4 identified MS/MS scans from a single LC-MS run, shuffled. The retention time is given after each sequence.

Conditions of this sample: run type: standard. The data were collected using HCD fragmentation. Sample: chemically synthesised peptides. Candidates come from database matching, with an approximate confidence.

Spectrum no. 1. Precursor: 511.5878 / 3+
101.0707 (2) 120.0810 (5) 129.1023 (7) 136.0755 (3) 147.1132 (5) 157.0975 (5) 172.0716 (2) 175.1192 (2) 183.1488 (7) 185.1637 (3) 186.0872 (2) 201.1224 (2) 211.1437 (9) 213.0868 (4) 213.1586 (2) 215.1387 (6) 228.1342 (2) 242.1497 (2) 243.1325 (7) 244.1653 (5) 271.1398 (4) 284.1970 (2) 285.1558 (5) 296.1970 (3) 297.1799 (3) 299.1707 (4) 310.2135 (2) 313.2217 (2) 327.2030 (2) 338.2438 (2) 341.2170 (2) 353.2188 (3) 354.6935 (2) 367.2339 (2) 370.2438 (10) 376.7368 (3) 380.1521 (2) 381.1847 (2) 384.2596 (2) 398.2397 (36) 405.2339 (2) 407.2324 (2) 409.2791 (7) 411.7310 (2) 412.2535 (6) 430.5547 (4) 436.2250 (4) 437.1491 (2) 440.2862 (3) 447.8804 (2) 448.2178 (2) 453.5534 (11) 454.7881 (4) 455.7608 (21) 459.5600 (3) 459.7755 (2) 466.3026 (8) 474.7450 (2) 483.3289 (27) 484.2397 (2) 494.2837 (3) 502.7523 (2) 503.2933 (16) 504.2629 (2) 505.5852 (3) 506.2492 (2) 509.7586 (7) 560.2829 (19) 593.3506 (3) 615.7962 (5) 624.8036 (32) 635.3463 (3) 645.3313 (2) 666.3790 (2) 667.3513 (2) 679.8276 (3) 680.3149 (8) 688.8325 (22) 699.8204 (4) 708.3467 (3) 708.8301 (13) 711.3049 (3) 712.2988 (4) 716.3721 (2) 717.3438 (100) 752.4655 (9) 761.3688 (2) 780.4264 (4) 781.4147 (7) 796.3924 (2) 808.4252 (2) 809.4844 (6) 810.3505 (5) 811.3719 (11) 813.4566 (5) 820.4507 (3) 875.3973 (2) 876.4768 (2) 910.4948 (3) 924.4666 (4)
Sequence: VGQETFYDVYRR
Assignment confidence: very high, 99%
Labelled peaks:
y1 175.1192
y3 494.2837
y4 593.3506
y4(2+) 297.1799
y5(2+) 354.6935
y6(2+) 436.2250
y7(2+) 509.7586
y8(2+) 560.2829
y9(2+) 624.8036
y10(2+) 688.8325
y10(3+) 459.5600
y11(2+) 717.3438
b2 157.0975
b3 285.1558
b11(2+) 679.8276
y9-H2O(2+) 615.7962
y10-NH3(2+) 680.3149
y11-NH3(2+) 708.8301
a2 129.1023
prec-H2O(3+) 505.5852
int. GQ 186.0872
imm(Q) 101.0707
imm(F) 120.0810
imm(Y) 136.0755
RT: 31.6 min

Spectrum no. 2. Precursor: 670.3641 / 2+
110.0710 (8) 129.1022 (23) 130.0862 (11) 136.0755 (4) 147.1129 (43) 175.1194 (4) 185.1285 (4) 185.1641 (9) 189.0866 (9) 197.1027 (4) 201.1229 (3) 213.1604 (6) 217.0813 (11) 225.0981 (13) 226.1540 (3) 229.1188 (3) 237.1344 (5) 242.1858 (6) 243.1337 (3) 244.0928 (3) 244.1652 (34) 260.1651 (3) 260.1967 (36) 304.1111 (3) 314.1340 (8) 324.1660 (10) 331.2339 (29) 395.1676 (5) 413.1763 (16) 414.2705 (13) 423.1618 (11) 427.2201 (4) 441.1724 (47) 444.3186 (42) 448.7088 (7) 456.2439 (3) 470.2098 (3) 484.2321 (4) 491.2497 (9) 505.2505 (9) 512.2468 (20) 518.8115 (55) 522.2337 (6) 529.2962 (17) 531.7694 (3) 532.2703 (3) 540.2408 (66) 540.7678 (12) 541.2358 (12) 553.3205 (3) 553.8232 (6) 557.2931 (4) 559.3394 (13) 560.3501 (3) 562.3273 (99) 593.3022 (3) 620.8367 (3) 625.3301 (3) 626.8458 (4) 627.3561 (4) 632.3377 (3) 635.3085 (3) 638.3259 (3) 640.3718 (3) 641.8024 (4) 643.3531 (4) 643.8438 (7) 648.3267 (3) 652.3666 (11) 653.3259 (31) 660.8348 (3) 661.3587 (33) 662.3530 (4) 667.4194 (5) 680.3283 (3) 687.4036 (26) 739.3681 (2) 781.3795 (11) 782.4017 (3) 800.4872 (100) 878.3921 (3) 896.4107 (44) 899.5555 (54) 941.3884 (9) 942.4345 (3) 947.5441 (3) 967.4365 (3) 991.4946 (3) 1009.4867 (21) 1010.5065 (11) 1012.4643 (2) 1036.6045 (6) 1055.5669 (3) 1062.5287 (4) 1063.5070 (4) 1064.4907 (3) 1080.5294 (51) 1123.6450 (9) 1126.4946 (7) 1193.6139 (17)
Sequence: SESHVIQDIALK
Assignment confidence: very high, 99%
Labelled peaks:
y1 147.1129
y2 260.1967
y3 331.2339
y4 444.3186
y5 559.3394
y6 687.4036
y7 800.4872
y8 899.5555
y9 1036.6045
y9(2+) 518.8115
y10 1123.6450
y10(2+) 562.3273
y11(2+) 626.8458
b2 217.0813
b3 304.1111
b4 441.1724
b5 540.2408
b6 653.3259
b7 781.3795
b8 896.4107
b8(2+) 448.7088
b9 1009.4867
b9(2+) 505.2505
b10 1080.5294
b10(2+) 540.7678
b11 1193.6139
y1-H2O 129.1022
y1-NH3 130.0862
y2-H2O 242.1858
y10-H2O(2+) 553.3205
b4-H2O 423.1618
b5-H2O 522.2337
b6-H2O 635.3085
b8-H2O 878.3921
b10-H2O 1062.5287
b10-NH3 1063.5070
b10-H2O(2+) 531.7694
a2 189.0866
a4 413.1763
a5 512.2468
a6 625.3301
prec-H2O(2+) 661.3587
int. IA 185.1285
int. VI-CO 185.1641
int. SH-CO 197.1027
int. DI-CO 201.1229
int. VI 213.1604
int. SH 225.0981
int. DI 229.1188
int. HV 237.1344
int. QD 244.0928
int. SHV 324.1660
int. VIQD 456.2439
imm(H) 110.0710
b10-H2O(2+) iso1 532.2703
RT: 31.5 min

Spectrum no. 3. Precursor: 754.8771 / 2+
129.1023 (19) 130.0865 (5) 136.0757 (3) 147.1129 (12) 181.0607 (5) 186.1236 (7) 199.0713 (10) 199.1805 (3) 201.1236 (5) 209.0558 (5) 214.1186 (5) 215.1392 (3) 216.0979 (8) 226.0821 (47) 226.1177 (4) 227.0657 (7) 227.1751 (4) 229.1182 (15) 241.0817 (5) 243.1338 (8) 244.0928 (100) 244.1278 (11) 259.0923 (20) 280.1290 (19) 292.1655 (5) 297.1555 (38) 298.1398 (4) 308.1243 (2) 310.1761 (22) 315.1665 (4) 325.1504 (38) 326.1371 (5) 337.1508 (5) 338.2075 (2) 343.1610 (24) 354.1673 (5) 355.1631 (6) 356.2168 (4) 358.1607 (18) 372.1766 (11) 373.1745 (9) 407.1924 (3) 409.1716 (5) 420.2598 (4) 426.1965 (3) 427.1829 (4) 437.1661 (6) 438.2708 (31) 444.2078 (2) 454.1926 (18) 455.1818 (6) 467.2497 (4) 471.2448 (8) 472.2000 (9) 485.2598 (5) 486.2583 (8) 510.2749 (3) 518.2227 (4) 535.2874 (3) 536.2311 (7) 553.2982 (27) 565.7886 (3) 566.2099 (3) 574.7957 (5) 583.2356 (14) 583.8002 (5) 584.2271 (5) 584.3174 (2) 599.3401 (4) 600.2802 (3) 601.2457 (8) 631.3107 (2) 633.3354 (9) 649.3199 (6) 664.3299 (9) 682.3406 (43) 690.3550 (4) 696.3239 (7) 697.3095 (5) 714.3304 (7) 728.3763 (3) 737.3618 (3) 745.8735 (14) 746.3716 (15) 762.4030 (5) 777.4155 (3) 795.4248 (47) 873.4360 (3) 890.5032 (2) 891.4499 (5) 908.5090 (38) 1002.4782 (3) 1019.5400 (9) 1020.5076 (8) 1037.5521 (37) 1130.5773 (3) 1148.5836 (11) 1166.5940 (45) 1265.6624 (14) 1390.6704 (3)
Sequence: ENVEELIEDKYK
Assignment confidence: very high, 99%
Labelled peaks:
y1 147.1129
y2 310.1761
y3 438.2708
y4 553.2982
y5 682.3406
y6 795.4248
y7 908.5090
y8 1037.5521
y9 1166.5940
y9(2+) 583.8002
y10 1265.6624
y10(2+) 633.3354
y11(2+) 690.3550
b2 244.0928
b3 343.1610
b4 472.2000
b5 601.2457
b6 714.3304
y1-H2O 129.1023
y1-NH3 130.0865
y2-H2O 292.1655
y3-H2O 420.2598
y4-H2O 535.2874
y5-H2O 664.3299
y6-H2O 777.4155
y7-H2O 890.5032
y8-H2O 1019.5400
y8-H2O(2+) 510.2749
y9-H2O 1148.5836
y9-H2O(2+) 574.7957
b2-H2O 226.0821
b2-NH3 227.0657
b3-H2O 325.1504
b3-NH3 326.1371
b4-H2O 454.1926
b4-NH3 455.1818
b5-H2O 583.2356
b6-H2O 696.3239
b6-NH3 697.3095
a2 216.0979
a3 315.1665
a4 444.2078
prec-H2O(2+) 745.8735
prec-NH3(2+) 746.3716
int. NV-CO 186.1236
int. LI-CO 199.1805
int. VE-CO 201.1236
int. NV 214.1186
int. EL-CO 215.1392
int. LI 227.1751
int. VE 229.1182
int. EE-H2O 241.0817
int. EL 243.1338
int. DK 244.1278
int. EE 259.0923
int. ELI-H2O 338.2075
int. EEL-H2O 354.1673
int. EDK-H2O 355.1631
int. ELI 356.2168
int. VEE 358.1607
int. EEL 372.1766
int. EDK 373.1745
int. DKY 407.1924
int. VEEL 471.2448
int. EELI 485.2598
int. IEDK 486.2583
int. EDKY 536.2311
imm(Y) 136.0757
RT: 36.7 min

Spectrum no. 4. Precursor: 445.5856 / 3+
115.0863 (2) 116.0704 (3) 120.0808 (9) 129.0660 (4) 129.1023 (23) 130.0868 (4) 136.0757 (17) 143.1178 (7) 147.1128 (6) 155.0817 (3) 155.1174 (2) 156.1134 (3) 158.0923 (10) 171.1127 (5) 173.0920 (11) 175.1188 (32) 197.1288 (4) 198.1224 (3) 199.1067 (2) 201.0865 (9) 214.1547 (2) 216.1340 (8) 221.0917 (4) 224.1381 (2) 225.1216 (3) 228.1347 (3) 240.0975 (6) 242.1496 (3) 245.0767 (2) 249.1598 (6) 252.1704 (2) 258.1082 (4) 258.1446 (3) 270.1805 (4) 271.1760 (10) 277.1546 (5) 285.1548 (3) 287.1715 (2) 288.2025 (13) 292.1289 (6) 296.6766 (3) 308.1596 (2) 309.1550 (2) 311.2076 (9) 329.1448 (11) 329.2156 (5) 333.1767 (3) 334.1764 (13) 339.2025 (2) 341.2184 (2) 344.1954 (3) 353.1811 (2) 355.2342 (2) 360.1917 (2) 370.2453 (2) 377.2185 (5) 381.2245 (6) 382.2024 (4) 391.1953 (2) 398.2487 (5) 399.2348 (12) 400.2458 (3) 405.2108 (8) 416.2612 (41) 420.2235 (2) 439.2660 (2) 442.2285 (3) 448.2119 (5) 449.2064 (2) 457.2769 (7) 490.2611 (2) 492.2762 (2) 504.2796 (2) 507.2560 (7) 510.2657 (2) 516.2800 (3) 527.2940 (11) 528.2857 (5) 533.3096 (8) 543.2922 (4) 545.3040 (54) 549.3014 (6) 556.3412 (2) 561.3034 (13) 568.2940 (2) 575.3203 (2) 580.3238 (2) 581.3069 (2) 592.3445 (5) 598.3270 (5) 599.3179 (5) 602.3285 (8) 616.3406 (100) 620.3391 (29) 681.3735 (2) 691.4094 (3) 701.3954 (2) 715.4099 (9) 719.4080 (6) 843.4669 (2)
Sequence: SKLYGAVAEQLR
Assignment confidence: very high, 98%
Labelled peaks:
y1 175.1188
y2 288.2025
y3 416.2612
y4 545.3040
y5 616.3406
y6 715.4099
y8 843.4669
b2 216.1340
b3 329.2156
b4 492.2762
b5 549.3014
b6 620.3391
b7 719.4080
y1-NH3 158.0923
y2-NH3 271.1760
y3-H2O 398.2487
y3-NH3 399.2348
y4-H2O 527.2940
y5-H2O 598.3270
y5-NH3 599.3179
b2-H2O 198.1224
b2-NH3 199.1067
b3-H2O 311.2076
b6-H2O 602.3285
b7-H2O 701.3954
a6 592.3445
a7 691.4094
int. GA 129.0660
int. AV-CO 143.1178
int. AV 171.1127
int. AE-CO 173.0920
int. AE 201.0865
int. QL-CO 214.1547
int. YG 221.0917
int. GAV 228.1347
int. EQ-H2O 240.0975
int. QL 242.1496
int. LY-CO 249.1598
int. EQ 258.1082
int. LY 277.1546
int. YGA 292.1289
int. AEQ 329.1448
int. LYG 334.1764
int. YGAV 391.1953
int. LYGA 405.2108
int. AEQL 442.2285
imm(Y) 136.0757
RT: 29.7 min